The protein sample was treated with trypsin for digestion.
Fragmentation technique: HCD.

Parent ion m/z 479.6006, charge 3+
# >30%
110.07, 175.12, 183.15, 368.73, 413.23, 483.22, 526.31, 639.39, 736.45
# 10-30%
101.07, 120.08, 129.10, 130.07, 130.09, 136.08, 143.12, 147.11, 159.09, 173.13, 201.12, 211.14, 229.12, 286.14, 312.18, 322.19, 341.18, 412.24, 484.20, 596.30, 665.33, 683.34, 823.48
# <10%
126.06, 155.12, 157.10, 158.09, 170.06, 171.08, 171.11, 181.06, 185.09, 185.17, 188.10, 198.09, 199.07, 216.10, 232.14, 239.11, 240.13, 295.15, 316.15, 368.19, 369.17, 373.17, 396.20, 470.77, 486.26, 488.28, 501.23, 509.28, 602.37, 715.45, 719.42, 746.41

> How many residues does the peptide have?
Peptide length = 13 residues.

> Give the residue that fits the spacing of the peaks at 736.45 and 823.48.
Observed 87.03, residue mass 87.03, matched to serine (S).

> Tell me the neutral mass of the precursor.
First m/z − 1.00728, then × 3: 1435.780 Da.

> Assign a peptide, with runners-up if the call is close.
#1 QSGLDLSPIITHR: 99%

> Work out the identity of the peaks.
a1 101.07
immonium H 110.07
int(GL-CO) 143.12
int(SP-CO) 157.10
y1-NH3 158.09
int(GL) 171.11
int(LS-CO) 173.13
y1 175.12
int(PI-CO) 183.15
int(SP) 185.09
a2 188.10
b2-H2O 198.09
b2-NH3 199.07
int(LS) 201.12
int(PI) 211.14
b2 216.10
int(LD) 229.12
int(TH) 239.11
int(GLD) 286.14
y2-NH3 295.15
y2 312.18
int(DLS) 316.15
b4-H2O 368.19
y6²⁺ 368.73
b4-NH3 369.17
int(SGLD) 373.17
y3-NH3 396.20
y7²⁺ 412.24
y3 413.23
b5-H2O 483.22
b5-NH3 484.20
b5 501.23
y4-NH3 509.28
y4 526.31
b6-H2O 596.30
y5 639.39
b7-H2O 683.34
y6-NH3 719.42
y6 736.45
y7 823.48

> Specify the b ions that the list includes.
b2 and b5.

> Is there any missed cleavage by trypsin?
No, none.